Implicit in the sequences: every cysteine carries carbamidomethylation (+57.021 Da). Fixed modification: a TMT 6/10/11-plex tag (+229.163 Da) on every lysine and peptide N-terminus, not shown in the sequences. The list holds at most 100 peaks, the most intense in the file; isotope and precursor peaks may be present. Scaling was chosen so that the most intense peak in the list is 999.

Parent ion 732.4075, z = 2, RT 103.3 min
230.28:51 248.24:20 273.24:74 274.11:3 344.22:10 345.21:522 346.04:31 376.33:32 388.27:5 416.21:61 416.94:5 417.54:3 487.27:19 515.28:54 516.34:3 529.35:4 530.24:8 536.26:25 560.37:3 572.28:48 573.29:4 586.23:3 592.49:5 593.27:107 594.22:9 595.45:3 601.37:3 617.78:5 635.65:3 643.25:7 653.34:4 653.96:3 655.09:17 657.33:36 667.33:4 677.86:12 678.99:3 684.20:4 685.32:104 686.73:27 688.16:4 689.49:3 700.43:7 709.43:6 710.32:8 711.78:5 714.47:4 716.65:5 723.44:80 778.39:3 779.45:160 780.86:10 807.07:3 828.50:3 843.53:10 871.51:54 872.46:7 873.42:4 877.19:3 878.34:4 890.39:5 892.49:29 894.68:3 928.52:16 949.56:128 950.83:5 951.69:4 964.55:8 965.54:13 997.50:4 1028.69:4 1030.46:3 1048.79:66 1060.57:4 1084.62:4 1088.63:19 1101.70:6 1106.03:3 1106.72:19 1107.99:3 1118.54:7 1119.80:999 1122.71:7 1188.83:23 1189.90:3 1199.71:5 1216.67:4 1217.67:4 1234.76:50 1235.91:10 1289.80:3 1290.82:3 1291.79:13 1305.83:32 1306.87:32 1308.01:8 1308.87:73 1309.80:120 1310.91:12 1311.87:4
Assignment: N[+0.9840]AVGIWGCK
ID confidence: 98%
Mods: deamidation on N1
Chemical formula: C60[13C]8H108N14[15N]2O17S
Monoisotopic mass: 1462.8008 Da
Intensity explained: 71%
Source protein: Large subunit ribosomal protein L37A (PAPYR_6528, A0ABQ9YMS9)
Protein positions: 55-63
Organism: Paratrimastix pyriformis
Precursor neutral mass: 1462.800 Da
Ions assigned:
mz,ion
345.21,b1
376.33,y1
416.21,b2
515.28,b3
516.34,b3 13C
536.26,y2
572.28,b4
573.29,b4 13C
593.27,y3
594.22,y3 13C
657.33,a5
685.32,b5
723.44,p-H2O++
779.45,y4
871.51,b6
872.46,b6 13C
892.49,y5
949.56,y6
1119.80,y8

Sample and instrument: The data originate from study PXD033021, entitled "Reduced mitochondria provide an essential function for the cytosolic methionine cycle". The sample comes from Paratrimastix pyriformis. Sample details: material: cells; tmt channels: differential centrifugation subcellular fractions (LOPIT). Digestion was done with trypsin. Fragmentation: CID; instrument: Orbitrap Fusion. Fragment tolerance: 0.5 m/z.